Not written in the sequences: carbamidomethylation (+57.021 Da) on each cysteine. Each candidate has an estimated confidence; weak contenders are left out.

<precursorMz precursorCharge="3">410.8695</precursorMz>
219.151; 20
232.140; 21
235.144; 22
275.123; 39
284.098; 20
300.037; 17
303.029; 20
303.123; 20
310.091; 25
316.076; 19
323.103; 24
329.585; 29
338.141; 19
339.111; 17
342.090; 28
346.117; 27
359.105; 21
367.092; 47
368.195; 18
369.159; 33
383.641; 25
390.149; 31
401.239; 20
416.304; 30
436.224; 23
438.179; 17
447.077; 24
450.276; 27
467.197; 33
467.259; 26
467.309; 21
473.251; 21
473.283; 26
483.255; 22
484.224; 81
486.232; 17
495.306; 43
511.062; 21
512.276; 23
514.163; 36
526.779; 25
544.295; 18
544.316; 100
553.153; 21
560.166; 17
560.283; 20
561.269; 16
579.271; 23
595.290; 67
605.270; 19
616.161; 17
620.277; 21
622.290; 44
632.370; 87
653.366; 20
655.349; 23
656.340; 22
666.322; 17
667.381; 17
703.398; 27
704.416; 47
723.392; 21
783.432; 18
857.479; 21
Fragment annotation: y2 at 232.140, y4 at 484.224, y4-NH3 at 467.197, a2 at 219.151
Rank 1: FVSLYHHDGR [toss-up]

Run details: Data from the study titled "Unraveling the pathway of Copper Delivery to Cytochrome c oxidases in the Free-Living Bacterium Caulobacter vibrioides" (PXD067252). Sample organism: Caulobacter vibrioides NA1000. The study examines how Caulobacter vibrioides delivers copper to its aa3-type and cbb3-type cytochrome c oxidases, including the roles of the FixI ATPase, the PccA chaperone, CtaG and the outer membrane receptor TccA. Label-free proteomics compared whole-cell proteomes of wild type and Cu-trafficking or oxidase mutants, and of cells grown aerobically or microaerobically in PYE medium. Recorded for this sample: strain: NA1000; material: whole cells. The digestion used trypsin. Data acquired on timsTOF Pro.